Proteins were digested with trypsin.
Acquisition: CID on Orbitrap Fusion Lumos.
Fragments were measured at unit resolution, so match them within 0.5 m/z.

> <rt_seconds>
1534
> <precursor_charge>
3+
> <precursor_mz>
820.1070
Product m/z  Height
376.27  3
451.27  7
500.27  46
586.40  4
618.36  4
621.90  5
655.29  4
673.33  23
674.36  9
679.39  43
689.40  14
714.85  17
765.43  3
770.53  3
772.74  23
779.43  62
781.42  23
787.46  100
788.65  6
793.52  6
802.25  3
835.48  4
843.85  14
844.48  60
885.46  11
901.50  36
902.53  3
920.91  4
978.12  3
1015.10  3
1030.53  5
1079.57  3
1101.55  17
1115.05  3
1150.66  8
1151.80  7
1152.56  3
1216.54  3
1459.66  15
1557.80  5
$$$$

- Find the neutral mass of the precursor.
  Applying (m/z − 1.00728) × 3 yields 2457.299 Da.

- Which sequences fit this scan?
  [+229.1629]-AEK[+229.1629]PDATADAEPDANQK[+229.1629]
Probability: 99%

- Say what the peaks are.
  - 787.46: b3
- 779.43: b11^2
- 500.27: b5^2
- 679.39: b9^2
- 901.50: y6
- 1101.55: y8
- 714.85: b10^2
- 1459.66: y12
- 689.40: y4
- 885.46: b13^2
- 451.27: y6^2
- 788.65: b3 iso1
- 621.90: b8^2
- 1557.80: b11
- 1030.53: y7
- 920.91: b14^2
- 586.40: b7^2
- 618.36: y3
- 376.27: y1
- 902.53: y6 iso1
- 1015.10: y15^2
- 1216.54: y9
- 1079.57: y16^2
- 978.12: b15^2

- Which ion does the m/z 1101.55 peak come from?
  m/z 1101.55 is labelled y8, which refers to the last 8 residues (AEPDANQK), charge 1+.

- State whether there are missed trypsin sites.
  No, none.

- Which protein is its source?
  Msx2-interacting protein (SPEN, Q96T58), residues 1774 to 1790.